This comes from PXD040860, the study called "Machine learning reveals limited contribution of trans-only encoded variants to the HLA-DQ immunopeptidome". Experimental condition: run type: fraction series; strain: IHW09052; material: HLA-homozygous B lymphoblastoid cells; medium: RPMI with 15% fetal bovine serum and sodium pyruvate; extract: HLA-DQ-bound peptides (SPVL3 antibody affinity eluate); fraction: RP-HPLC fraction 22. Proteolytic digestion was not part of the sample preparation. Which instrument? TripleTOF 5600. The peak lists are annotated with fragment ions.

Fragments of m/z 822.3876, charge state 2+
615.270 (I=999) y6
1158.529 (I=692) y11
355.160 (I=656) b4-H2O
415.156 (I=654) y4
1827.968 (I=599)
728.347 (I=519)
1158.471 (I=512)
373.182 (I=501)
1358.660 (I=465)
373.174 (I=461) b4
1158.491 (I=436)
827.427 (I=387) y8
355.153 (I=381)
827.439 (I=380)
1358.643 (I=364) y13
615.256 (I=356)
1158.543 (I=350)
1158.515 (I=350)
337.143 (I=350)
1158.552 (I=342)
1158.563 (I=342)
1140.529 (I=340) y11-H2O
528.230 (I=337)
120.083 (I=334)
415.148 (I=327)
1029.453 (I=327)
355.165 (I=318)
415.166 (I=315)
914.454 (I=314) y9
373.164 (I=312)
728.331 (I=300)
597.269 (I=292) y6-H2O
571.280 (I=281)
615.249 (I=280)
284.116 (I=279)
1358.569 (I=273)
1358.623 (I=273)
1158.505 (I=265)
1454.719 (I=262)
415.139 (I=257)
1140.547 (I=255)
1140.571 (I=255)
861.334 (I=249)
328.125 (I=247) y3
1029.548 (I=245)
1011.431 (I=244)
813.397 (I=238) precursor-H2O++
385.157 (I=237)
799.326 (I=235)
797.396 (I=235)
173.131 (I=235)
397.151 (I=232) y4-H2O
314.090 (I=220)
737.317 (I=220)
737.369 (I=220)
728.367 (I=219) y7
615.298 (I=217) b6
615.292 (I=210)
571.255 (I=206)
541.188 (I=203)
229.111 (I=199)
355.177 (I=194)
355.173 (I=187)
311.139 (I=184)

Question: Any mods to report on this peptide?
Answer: No reportable modification.

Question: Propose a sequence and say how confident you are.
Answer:
  ADVSIEDSVISLSGDH | 0.99

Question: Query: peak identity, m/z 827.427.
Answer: The ion at m/z 827.427 is y8, corresponding to the last 8 residues (VISLSGDH), charge 1+.

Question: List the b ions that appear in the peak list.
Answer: b4 and b6.

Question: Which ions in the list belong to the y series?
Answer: y3, y4, y6, y7, y8, y9, y11 and y13.

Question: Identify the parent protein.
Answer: Superoxide dismutase [Cu-Zn] (SOD1, P00441), residues 96 to 111.